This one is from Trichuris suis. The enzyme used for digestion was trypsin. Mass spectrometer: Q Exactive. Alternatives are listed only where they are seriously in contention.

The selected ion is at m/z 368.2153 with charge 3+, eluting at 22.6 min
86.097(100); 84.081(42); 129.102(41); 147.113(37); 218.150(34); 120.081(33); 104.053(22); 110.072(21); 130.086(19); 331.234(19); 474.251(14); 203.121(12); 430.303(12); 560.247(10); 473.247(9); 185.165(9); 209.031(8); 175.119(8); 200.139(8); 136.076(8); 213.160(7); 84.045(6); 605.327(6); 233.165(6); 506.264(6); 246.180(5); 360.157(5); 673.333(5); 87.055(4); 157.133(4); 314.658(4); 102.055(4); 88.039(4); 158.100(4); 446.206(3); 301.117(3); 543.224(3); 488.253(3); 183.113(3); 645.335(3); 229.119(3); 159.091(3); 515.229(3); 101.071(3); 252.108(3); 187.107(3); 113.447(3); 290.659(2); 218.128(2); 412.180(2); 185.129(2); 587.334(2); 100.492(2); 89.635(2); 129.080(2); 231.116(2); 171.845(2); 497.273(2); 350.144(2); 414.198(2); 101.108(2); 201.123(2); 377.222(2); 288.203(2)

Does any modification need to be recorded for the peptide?
No modification to report.

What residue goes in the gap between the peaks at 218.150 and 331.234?
The residue matching the gap of 113.084 is leucine or isoleucine (L/I), residue mass 113.084.

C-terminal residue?
K, lysine.

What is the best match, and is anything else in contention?
1. MKGENIVIAK - 99%

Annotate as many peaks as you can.
84.045 E-H2O immonium
84.081 K-NH3 immonium
86.097 L/I immonium
87.055 N immonium
101.108 K immonium
102.055 E immonium
104.053 M immonium
129.102 y_1-H2O
130.086 y_1-NH3
147.113 y_1
157.133 internal-IA-CO
185.129 internal-IA
185.165 internal-IV-CO
200.139 y_2-H2O
201.123 y_2-NH3
213.160 internal-IV
218.150 y_2
331.234 y_3
414.198 internal-GENI
430.303 y_4
446.206 b_4
543.224 b_5-NH3
560.247 b_5
645.335 a_6
673.333 b_6